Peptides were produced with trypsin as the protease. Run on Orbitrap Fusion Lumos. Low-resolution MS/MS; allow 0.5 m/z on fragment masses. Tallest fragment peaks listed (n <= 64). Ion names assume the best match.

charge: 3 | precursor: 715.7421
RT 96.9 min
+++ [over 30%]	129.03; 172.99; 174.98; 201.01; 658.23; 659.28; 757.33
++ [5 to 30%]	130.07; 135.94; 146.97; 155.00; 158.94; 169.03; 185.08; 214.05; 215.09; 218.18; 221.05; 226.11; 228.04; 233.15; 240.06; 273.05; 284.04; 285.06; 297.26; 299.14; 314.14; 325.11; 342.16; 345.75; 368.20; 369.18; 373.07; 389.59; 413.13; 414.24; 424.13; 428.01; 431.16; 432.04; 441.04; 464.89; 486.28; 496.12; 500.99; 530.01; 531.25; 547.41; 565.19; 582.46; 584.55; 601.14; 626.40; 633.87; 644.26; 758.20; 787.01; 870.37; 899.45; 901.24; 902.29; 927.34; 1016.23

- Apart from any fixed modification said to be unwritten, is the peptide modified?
  No modifications to list.

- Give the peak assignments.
  146.97 is y1 | 218.18 is y2 | 431.16 is y4 | 658.23 is y7 | 757.33 is y8 | 870.37 is y9 | 927.34 is y10 | 565.19 is y12++ | 787.01 is y16++ | 201.01 is b2 | 314.14 is b3 | 129.03 is y1-H2O | 299.14 is y3-H2O | 413.13 is y4-H2O | 172.99 is a2 | 659.28 is y7 isotope | 758.20 is y8 isotope

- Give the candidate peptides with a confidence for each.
  TVLTGTKDTVTTGLVGAVNVAK
Est. probability: 0.99
Runners-up: -

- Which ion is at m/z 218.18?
  At m/z 218.18 the ion is y2, which denotes the last 2 residues (AK), charge 1+.

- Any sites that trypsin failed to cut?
  Total missed: 1 (after K7).